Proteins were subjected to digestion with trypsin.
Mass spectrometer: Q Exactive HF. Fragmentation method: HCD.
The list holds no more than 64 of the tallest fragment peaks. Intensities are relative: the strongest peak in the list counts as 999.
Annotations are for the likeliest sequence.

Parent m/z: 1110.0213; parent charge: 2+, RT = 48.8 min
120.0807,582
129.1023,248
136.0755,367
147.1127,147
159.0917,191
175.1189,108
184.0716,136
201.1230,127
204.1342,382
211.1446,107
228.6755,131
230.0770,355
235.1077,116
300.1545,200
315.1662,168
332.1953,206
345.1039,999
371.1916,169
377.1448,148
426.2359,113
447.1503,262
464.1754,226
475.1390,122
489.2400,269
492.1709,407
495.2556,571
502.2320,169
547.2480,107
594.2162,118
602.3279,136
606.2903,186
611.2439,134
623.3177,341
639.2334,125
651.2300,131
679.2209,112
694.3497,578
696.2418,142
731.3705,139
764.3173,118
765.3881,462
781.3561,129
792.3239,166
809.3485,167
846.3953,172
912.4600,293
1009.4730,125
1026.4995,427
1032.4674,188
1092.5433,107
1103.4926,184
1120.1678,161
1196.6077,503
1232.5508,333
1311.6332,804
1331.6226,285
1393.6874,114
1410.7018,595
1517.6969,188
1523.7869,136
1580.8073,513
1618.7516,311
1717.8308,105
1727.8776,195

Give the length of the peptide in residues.
A total of 19 residues.

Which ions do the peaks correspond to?
147.1127: y1
489.2400: y4
602.3279: y5
731.3705: y6
846.3953: y7
1032.4674: y8
1232.5508: y10
1331.6226: y11
1517.6969: y12
1618.7516: y13
1717.8308: y14
300.1545: b3
371.1916: b4
502.2320: b5
129.1023: y1-H2O
159.0917: imm(W)

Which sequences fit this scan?
LADAMVTWVEAWDEINNNK [confident]

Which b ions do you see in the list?
b3, b4 and b5.

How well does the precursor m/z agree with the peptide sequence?
The m/z should be 1110.0255 in theory, so the error is -3.8 ppm.

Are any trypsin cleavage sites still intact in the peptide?
No missed cleavages.